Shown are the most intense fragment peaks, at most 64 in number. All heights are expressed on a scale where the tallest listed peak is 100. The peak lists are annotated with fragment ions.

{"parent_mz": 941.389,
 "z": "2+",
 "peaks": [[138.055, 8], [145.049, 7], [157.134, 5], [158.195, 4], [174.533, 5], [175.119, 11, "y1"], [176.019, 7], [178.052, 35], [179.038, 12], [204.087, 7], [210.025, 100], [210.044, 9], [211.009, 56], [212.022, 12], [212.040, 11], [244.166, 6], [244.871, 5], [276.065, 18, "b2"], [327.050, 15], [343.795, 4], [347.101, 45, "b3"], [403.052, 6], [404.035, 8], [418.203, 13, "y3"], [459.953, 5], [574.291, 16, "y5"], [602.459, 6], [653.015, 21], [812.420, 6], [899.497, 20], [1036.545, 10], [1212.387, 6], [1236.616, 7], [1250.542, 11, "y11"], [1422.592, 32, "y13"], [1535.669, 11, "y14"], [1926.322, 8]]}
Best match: C(cam)DALGDSQDNTMGVENR
Confidence in the match: 90%
Molecular formula: C71H116N24O32S2
Monoisotopic mass: 1880.7629 Da
Explained intensity: 28%
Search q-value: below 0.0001
Measured neutral mass: 1880.763 Da
Order not fixed by the main ion series: C1-D2, G5-D6, S7-M12, G13-V14, E15-N16

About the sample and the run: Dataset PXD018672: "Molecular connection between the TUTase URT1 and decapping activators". The biological material was derived from Arabidopsis thaliana. The proteins had been digested by trypsin.